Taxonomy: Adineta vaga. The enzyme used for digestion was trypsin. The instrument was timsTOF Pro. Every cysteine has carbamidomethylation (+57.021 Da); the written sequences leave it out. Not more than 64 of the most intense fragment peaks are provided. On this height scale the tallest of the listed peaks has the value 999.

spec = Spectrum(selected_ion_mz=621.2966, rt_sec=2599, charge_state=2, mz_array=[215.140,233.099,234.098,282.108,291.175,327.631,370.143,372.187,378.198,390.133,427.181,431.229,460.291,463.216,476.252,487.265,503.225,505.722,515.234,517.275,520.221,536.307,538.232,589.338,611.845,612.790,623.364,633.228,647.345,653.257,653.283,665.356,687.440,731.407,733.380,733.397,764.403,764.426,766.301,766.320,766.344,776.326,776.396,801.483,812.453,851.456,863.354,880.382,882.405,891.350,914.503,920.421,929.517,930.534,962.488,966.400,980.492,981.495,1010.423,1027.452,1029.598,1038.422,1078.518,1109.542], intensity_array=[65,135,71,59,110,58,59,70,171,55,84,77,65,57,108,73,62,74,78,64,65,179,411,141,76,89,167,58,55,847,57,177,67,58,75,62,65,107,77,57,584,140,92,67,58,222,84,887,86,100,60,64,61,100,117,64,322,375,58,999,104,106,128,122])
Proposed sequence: TLFNIDCSSGK
ID confidence: 99%
Theoretical neutral mass: 1240.5758 Da; Precursor error: +2.3 ppm; Backbone bonds with an ion: 6 of 10
Fragment matches: b(2) at 215.140; y(4) at 378.198; b(4) at 476.252; y(9)-NH3^2 at 505.722; y(5)-H2O at 520.221; y(5) at 538.232; b(5) at 589.338; precursor-NH3^2 at 612.790; y(6) at 653.257; y(7) at 766.344; y(8)-NH3 at 863.354; y(8) at 880.382; y(9)-NH3 at 1010.423; y(9) at 1027.452
Probable second peptide in the scan: MEESIDFIEK/2 at m/z 620.79, with b(3) at 390.133; y(4) at 536.307; y(6) at 764.426; y(7) at 851.456; y(8) at 980.492; y(9) at 1109.542